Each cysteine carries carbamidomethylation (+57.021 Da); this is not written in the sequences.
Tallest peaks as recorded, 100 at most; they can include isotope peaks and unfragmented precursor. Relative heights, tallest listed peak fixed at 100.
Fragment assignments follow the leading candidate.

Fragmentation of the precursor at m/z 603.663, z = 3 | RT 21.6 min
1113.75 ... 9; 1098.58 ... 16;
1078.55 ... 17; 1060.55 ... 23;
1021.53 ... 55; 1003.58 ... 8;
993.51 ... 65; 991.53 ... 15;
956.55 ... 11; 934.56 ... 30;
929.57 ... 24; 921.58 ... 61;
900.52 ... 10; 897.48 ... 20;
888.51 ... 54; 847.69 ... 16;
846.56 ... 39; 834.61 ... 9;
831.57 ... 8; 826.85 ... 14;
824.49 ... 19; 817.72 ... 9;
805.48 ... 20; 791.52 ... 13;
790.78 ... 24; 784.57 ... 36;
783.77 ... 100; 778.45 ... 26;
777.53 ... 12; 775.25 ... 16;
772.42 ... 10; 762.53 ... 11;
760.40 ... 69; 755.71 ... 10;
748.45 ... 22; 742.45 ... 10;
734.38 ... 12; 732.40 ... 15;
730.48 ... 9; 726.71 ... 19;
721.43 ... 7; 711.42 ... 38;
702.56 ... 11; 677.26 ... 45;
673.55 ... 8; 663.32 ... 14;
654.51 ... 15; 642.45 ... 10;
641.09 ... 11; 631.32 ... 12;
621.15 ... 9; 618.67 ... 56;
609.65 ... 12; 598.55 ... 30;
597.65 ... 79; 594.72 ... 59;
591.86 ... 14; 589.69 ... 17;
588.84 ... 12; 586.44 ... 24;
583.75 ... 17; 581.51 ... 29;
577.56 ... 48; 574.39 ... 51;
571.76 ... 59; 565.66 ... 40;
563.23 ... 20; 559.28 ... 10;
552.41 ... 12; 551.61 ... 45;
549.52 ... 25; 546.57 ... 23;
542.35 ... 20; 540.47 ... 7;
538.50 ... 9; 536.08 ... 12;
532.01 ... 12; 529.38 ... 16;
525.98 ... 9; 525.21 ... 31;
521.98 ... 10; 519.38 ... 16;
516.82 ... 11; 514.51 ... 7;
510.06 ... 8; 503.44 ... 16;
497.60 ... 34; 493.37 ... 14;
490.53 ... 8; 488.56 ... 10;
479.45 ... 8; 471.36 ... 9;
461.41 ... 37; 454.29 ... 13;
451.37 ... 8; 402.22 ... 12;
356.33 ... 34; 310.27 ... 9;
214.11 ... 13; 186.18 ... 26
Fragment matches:
503.44  y4
711.42  y6
356.33  y6++
824.49  y7
921.58  y8
461.41  y8++
525.21  y9++
631.32  b6
760.40  b7
888.51  b8
493.37  b9++
1098.58  b10
732.40  a7
574.39  y5 or b5
618.67  y11++ or b11++
597.65  precursor-H2O+++
Peptide: RTTQSGEKPLHALQSR, 0.99
PTMs: none; Calculated mass: 1807.9653 Da; Cleavages seen: 6 of 15; Precursor neutral mass: 1807.967 Da; Stretches of unproven order: R1-G6, H11-A12, L13-R16

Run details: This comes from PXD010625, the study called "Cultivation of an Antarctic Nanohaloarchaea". The enzyme used for digestion was trypsin. Instrument | Orbitrap Fusion Lumos. Expect fragment mass errors of up to 0.5 m/z.